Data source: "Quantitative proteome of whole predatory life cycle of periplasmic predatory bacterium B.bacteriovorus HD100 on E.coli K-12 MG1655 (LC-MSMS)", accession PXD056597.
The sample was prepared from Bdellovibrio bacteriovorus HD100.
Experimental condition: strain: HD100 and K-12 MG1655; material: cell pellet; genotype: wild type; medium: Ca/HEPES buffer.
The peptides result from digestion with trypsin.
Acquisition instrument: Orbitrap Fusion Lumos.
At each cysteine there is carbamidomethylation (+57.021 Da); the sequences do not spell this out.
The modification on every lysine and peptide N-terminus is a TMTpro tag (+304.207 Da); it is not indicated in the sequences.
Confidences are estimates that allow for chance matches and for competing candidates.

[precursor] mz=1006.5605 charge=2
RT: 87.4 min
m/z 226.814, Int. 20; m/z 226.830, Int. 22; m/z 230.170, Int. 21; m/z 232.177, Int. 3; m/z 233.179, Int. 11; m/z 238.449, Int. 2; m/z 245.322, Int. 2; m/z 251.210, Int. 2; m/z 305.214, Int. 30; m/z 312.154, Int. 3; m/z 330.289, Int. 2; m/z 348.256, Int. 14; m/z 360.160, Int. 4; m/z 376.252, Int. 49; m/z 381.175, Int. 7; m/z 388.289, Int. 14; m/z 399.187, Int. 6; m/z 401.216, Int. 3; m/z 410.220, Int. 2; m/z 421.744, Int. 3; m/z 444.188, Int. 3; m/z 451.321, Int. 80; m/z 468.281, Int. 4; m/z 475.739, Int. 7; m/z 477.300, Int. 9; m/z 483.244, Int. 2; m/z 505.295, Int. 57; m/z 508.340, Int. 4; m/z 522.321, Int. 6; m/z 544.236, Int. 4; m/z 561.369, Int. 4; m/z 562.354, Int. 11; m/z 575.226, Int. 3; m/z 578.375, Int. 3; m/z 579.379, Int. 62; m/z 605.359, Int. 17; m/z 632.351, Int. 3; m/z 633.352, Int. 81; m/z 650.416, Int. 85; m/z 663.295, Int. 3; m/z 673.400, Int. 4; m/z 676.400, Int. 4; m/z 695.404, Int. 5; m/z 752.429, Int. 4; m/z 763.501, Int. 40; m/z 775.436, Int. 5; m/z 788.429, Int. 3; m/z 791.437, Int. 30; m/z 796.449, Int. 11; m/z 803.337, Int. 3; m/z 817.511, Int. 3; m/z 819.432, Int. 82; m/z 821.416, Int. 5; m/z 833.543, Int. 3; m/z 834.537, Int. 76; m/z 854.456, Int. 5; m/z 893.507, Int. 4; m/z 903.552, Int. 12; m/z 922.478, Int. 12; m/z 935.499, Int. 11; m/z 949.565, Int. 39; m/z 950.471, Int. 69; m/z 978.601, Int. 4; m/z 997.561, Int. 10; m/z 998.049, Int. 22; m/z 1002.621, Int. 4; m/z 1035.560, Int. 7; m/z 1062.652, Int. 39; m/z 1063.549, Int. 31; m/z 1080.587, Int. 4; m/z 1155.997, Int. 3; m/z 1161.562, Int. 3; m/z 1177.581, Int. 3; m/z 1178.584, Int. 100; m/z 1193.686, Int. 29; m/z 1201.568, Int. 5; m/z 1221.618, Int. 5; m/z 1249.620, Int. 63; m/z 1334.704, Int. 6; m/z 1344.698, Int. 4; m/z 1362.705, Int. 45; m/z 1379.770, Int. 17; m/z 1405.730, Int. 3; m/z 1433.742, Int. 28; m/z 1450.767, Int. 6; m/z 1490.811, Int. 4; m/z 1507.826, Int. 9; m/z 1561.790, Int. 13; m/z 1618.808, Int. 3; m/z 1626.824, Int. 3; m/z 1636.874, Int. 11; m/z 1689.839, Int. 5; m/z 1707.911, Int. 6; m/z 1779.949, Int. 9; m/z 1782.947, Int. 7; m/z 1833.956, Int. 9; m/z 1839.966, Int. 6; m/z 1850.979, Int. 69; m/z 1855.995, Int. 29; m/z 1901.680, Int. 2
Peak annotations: 305.214 = tag ion, 348.256 = a1, 360.160 = MLD internal, 376.252 = b1, 444.188 = EQW internal, 451.321 = y1, 477.300 = a2, 505.295 = b2, 561.369 = y2-H2O, 562.354 = y2-NH3, 575.226 = EQWM internal, 579.379 = y2, 605.359 = a3, 633.352 = b3, 650.416 = y3, 763.501 = y4, 791.437 = a4, 817.511 = y5-NH3, 819.432 = b4, 834.537 = y5, 922.478 = a5, 949.565 = y6, 950.471 = b5, 997.561 = parent-H2O++, 998.049 = parent-NH3++, 1035.560 = a6, 1062.652 = y7, 1063.549 = b6, 1161.562 = b7-NH3, 1178.584 = b7, 1193.686 = y8, 1221.618 = a8, 1249.620 = b8, 1334.704 = a9, 1344.698 = b9-H2O, 1362.705 = b9, 1379.770 = y9, 1433.742 = b10, 1490.811 = y10-NH3, 1507.826 = y10, 1561.790 = b11, 1636.874 = y11
Best match: AEQWMLDALAQK, medium; alternatively AEQWMIDALAQK, very low